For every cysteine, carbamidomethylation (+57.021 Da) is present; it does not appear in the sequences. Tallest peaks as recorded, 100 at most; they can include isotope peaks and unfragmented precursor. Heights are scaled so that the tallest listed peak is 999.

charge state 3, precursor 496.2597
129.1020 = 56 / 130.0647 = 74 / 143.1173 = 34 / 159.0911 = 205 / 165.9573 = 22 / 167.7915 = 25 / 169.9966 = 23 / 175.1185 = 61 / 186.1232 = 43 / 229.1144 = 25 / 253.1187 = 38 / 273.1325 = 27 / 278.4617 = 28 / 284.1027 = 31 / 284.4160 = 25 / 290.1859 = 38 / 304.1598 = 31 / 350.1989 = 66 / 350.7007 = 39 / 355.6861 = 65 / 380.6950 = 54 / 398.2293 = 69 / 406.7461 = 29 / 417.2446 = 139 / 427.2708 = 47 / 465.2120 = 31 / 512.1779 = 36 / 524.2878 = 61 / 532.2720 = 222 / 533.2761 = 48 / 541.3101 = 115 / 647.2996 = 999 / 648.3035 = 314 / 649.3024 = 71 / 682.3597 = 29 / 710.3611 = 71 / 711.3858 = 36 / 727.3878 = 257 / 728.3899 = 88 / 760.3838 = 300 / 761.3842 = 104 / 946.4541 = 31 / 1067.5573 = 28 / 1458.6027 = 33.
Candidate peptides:
* GKGALNWLDDIER | 0.99
Mods: none
Formula: C65H103N19O21
Monoisotopic mass: 1485.7576 Da
Precursor mass error: -0.2 ppm
Bonds covered: 9 of 12
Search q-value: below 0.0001
Observed mass: 1485.757 Da
Marked peaks: y1 = 175.1185; y2 = 304.1598; y3 = 417.2446; y4 = 532.2720; y5 = 647.2996; y6 = 760.3838; y6++ = 380.6950; y7 = 946.4541; b2 = 186.1232; b5 = 427.2708; b6 = 541.3101; b7 = 727.3878; b6-NH3 = 524.2878; b7-NH3 = 710.3611; b7-NH3++ = 355.6861; W immonium = 159.0911; y4 isotope = 533.2761; y5 isotope = 648.3035; y5 2nd isotope = 649.3024; b7 isotope = 728.3899; y6 isotope = 761.3842

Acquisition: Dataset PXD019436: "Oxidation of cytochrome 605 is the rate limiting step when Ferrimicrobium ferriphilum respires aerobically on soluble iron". Material from Ferrimicrobium acidiphilum DSM 19497 was analysed. Experimental condition: strain: DSM 19497; material: cells. The protease here was trypsin. The mass spectrometer used was Orbitrap Fusion, with HCD as the fragmentation method.